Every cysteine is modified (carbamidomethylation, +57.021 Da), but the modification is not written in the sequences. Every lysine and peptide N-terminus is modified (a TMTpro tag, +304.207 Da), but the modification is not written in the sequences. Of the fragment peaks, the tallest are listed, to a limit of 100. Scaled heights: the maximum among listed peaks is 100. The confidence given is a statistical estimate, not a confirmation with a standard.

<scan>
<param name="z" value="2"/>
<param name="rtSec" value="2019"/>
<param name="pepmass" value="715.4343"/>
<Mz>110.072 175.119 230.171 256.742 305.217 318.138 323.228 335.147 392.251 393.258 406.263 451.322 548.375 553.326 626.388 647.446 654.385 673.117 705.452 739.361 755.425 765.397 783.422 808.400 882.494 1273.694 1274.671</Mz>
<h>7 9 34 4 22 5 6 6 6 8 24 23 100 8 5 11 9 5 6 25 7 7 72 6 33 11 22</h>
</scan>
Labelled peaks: 305.217: tag ion, 451.322: y1, 548.375: y2, 553.326: b2, 626.388: a3, 647.446: y3, 654.385: b3, 755.425: a4, 783.422: b4, 882.494: b5
Leading candidate: FTTEVPK 95%
Modifications: only the fixed ones
Calculated monoisotopic mass: 1428.8474 Da
Precursor error: +4.7 ppm
Intensity explained: 60%
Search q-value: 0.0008
Protein: Stalled ribosome sensor GCN1 (Gcn1, E9PVA8)
Residues: 417-423
Taxon: Mus musculus
Precursor neutral mass: 1428.854 Da
Order not fixed by the main ion series: F1-T2

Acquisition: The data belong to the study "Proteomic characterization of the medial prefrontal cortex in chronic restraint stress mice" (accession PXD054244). This sample is of Mus musculus origin. Sample details: material: medial prefrontal cortex. The protease used was trypsin. The instrument used was Orbitrap Fusion Lumos.